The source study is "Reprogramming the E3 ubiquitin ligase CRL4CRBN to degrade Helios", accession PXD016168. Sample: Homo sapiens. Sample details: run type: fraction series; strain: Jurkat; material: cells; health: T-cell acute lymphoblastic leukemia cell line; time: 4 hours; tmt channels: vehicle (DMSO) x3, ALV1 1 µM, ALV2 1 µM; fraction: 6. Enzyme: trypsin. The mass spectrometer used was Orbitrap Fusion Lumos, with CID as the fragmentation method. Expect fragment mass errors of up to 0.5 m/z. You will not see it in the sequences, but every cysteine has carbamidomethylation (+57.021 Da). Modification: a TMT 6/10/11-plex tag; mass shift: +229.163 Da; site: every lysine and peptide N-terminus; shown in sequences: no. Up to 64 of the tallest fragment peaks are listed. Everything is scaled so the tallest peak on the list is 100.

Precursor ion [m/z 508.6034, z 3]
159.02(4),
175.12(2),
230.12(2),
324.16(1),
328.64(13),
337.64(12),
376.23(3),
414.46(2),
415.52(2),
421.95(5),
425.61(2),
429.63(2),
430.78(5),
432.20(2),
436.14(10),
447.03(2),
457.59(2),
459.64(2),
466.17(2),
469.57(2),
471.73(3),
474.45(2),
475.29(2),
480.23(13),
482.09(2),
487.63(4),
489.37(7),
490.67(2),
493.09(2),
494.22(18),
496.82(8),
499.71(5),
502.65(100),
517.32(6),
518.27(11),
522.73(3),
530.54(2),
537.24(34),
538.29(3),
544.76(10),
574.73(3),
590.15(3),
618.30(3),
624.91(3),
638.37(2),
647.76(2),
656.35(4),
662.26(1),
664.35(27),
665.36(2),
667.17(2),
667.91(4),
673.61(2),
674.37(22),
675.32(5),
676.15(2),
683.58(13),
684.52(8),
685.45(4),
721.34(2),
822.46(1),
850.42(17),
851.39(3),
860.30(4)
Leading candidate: SSLFWHTFNR
Posterior probability: 99%
Modified residues: only the fixed ones | Molecular formula: C69[13C]4H103N18[15N]O17 | Calculated mass: 1522.7884 Da | Precursor mass error: -0.0 ppm | Stretches of unproven order: S1-L3, N9-R10
Ion assignments: 159.02 = W immonium; 328.64 = y5-H2O²⁺; 337.64 = y5²⁺; 376.23 = a2; 430.78 = y6²⁺; 436.14 = y3; 489.37 = a3; 494.22 = b6²⁺; 502.65 = p-H2O³⁺; 517.32 = b3; 537.24 = y4; 538.29 = y4 13C; 544.76 = b7²⁺; 618.30 = b8²⁺; 664.35 = b4; 665.36 = b4 13C; 674.37 = y5; 850.42 = b5; 851.39 = b5 13C; 860.30 = y6